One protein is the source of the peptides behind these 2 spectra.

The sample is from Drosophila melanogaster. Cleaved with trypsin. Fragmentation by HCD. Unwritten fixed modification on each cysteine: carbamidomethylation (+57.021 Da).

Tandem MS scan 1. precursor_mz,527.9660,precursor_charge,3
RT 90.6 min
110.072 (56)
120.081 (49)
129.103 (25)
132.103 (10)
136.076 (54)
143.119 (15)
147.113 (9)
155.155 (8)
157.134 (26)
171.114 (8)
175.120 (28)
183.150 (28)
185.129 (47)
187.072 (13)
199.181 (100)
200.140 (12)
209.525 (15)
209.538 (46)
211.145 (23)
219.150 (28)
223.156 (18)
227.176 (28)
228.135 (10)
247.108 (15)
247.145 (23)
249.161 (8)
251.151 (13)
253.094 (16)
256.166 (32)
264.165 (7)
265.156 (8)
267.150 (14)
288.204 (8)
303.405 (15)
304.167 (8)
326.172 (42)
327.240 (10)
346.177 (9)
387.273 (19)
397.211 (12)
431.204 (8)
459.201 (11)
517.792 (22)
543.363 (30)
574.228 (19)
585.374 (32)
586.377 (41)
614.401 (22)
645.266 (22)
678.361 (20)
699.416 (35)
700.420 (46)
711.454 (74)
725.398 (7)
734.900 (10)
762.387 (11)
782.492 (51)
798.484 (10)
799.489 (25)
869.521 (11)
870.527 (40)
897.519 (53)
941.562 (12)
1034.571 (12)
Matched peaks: 175.120 y1 +R; 288.204 y2 +L; 387.273 y3 +V; 543.363 y5 +GV; 614.401 y6 +A; 711.454 y7 +P; 782.492 y8 +A; 897.519 y9 +D; 1034.571 y10 +H; 517.792 y10^2; 678.361 y13^2 +TGY; 734.900 y14^2 +L; 227.176 b2 +LL; 199.181 a2; 228.135 int(AGV); 256.166 int(GVV); 459.201 int(TGYH); 110.072 immonium H; 136.076 immonium Y
Ranking:
  LLTGYHDAPAGVVLR - 0.99

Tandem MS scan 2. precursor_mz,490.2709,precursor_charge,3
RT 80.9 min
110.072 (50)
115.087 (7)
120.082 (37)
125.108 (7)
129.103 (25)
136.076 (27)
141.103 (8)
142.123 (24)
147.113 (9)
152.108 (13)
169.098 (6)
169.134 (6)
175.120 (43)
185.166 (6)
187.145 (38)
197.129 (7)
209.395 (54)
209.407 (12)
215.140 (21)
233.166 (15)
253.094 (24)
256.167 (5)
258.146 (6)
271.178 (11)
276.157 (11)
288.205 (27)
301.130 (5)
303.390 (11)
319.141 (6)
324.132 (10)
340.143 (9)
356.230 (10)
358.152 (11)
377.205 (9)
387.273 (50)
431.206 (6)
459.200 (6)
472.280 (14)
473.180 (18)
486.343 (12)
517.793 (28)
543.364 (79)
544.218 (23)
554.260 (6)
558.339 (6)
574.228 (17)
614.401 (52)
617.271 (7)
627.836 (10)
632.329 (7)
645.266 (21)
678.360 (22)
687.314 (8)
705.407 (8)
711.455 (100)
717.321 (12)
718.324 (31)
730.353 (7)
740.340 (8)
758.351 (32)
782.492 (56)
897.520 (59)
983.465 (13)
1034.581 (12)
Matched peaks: 175.120 y1 +R; 288.205 y2 +L; 387.273 y3 +V; 486.343 y4 +V; 543.364 y5 +G; 614.401 y6 +A; 711.455 y7 +P; 356.230 y7^2; 782.492 y8 +A; 897.520 y9 +D; 1034.581 y10 +H; 517.793 y10^2; 627.836 y12^2 +GY; 678.360 y13^2 +T; 215.140 b2 +LT; 687.314 b6; 758.351 b7 +A; 983.465 b10 +PAG; 271.178 y2-NH3; 197.129 b2-H2O; 740.340 b7-H2O; 187.145 a2; 730.353 a7; 141.103 int(AP-CO); 169.098 int(AP); 253.094 int(HD); 256.167 int(GVV); 301.130 int(YH); 324.132 int(HDA); 358.152 int(GYH); 459.200 int(TGYH); 473.180 int(GYHD); 110.072 immonium H; 136.076 immonium Y
Ranking:
  LTGYHDAPAGVVLR - 0.99

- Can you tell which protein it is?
  Cytochrome c1, heme protein, mitochondrial (Cyt-c1, Q9VRL0).

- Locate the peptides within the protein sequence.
  LLTGYHDAPAGVVLR (195-209), LTGYHDAPAGVVLR (196-209).

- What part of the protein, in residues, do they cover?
  15 of 307 residues (5%).